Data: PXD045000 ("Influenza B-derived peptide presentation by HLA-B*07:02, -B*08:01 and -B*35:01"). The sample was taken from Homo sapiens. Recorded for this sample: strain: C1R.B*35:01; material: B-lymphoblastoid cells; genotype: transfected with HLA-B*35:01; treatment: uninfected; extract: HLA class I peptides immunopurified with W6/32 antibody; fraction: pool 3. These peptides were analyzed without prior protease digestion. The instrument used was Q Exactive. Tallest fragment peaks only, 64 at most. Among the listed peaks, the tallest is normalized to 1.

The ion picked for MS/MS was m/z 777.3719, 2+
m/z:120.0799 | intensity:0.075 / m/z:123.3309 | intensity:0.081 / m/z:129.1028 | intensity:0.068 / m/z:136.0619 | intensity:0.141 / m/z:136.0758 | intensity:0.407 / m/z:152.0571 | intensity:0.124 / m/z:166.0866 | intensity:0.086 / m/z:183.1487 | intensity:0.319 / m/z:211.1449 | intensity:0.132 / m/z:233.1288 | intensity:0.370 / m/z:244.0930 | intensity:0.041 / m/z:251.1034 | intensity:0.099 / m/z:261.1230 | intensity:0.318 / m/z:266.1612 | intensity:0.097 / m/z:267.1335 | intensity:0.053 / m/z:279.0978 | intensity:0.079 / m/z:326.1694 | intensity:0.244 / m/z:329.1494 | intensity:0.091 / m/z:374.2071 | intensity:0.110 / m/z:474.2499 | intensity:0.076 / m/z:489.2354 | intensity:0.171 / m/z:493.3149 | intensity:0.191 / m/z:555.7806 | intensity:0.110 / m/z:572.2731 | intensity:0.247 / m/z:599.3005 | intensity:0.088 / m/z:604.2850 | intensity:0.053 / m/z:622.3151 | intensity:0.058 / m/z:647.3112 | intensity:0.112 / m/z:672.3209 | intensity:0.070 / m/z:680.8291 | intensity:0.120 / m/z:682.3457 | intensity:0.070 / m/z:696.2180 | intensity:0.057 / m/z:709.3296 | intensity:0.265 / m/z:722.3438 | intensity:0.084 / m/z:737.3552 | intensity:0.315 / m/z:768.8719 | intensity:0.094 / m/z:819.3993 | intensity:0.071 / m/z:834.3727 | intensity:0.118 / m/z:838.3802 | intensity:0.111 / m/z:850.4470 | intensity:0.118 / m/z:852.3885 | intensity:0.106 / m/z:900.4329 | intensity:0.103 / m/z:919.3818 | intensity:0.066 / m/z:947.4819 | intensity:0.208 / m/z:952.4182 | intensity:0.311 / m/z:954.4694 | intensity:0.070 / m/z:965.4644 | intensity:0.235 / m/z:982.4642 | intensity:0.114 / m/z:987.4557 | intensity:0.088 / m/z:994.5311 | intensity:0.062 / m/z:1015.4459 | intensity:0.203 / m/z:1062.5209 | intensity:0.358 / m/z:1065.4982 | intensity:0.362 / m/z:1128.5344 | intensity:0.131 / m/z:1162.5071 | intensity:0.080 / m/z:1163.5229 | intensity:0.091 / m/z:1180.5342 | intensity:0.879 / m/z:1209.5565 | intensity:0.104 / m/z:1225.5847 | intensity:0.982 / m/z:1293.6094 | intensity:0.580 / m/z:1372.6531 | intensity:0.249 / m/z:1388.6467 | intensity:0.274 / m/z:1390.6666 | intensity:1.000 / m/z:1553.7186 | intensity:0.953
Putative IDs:
1. YPIDLNEHKDYF [99%]
Modified residues: none | Calculated mass: 1552.7198 Da | Error: +6.1 ppm | Backbone bonds with an ion: 11 of 11 | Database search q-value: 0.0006 | Source protein: UV radiation resistance-associated gene protein (UVRAG, Q9P2Y5) | Organism: Homo sapiens | Residues the ladder does not order: none
Assigned peaks: 1390.6666 -> y11+; 1225.5847 -> b10+; 1553.7186 -> prec+; 1180.5342 -> y9+; 1293.6094 -> y10+; 136.0758 -> immonium Y; 233.1288 -> a2+; 1065.4982 -> y8+; 183.1487 -> int(PI-CO); 261.1230 -> b2+; 952.4182 -> y7+; 1388.6467 -> b11+; 709.3296 -> y5+; 1372.6531 -> y11-H2O+; 572.2731 -> y4+; 326.1694 -> int(PID); 489.2354 -> b4+; 211.1449 -> int(PI); 982.4642 -> b8+; 647.3112 -> y10++; 838.3802 -> y6+; 555.7806 -> b9++; 374.2071 -> b3+; 251.1034 -> int(DY-CO); 266.1612 -> int(HK); 329.1494 -> y2+; 166.0866 -> y1+; 1162.5071 -> y9-H2O+; 279.0978 -> int(DY); 120.0799 -> immonium F; 682.3457 -> int(PIDLNE); 954.4694 -> a8+; 604.2850 -> b10-H2O++; 244.0930 -> int(NE)